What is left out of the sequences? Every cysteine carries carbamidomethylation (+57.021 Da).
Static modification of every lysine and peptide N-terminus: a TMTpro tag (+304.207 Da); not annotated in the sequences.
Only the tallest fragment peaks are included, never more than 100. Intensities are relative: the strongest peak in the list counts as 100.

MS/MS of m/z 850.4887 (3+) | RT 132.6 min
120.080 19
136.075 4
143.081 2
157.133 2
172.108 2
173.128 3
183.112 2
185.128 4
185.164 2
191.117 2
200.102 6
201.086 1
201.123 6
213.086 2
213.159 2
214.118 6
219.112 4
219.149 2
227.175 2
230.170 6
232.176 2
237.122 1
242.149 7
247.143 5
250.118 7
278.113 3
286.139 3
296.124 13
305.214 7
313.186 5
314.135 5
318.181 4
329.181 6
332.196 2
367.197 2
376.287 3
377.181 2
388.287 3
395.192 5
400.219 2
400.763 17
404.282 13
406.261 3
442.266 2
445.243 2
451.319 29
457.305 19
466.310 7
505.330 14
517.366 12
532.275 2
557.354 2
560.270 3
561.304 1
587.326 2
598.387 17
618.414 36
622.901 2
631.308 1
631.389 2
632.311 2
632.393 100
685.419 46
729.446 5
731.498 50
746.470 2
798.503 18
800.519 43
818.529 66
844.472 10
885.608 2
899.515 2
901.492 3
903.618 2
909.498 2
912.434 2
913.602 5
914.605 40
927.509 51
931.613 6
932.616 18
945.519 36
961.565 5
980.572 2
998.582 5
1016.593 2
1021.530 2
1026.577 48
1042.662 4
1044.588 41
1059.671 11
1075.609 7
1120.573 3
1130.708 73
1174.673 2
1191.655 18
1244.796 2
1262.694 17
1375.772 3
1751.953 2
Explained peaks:
451.319 y1
598.387 y2
685.419 y3
798.503 y4
961.565 y5
1075.609 y6
1174.673 y7
404.282 b1
517.366 b2
632.393 b3
729.446 b4
844.472 b5
945.519 b6
1044.588 b7
1191.655 b8
1262.694 b9
1375.772 b10
1751.953 b13
927.509 b6-H2O
1026.577 b7-H2O
376.287 a1
1016.593 a7
157.133 int. AL-CO
173.128 int. TV-CO
183.112 int. TV-H2O
185.128 int. AL
185.164 int. LV-CO
191.117 int. FA-CO
201.123 int. TV
213.086 int. DP
213.159 int. LV
214.118 int. VN
219.112 int. FA
219.149 int. VF-CO
247.143 int. VF
250.118 int. NY-CO
278.113 int. NY
296.124 int. PN(deam)T-H2O
314.135 int. PN(deam)T
318.181 int. VFA
332.196 int. FAL
377.181 int. VNY
560.270 int. PN(deam)TVF
631.308 int. PN(deam)TVFA
120.080 F immonium
136.075 Y immonium
305.214 whole tag
Proposed peptide: VLDPN(deam)TVFALVNYISFK
ID confidence: 0.99
Mods: deamidation on N5
Elemental formula: C109[13C]14H191N21[15N]4O32
Theoretical neutral mass: 2548.4438 Da
Explained intensity: 54%
Protein match: Alpha-1-antiproteinase (SERPINA1, P34955)
Position in protein: 197-213
Order taken from the database: none

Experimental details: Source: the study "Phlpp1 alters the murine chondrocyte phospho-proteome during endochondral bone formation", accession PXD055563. The sample originates from Mus musculus. Experimental condition: material: chondrocytes; extract: total protein (unenriched); fraction: 10. Proteins were digested with trypsin. The instrument was Orbitrap Fusion Lumos.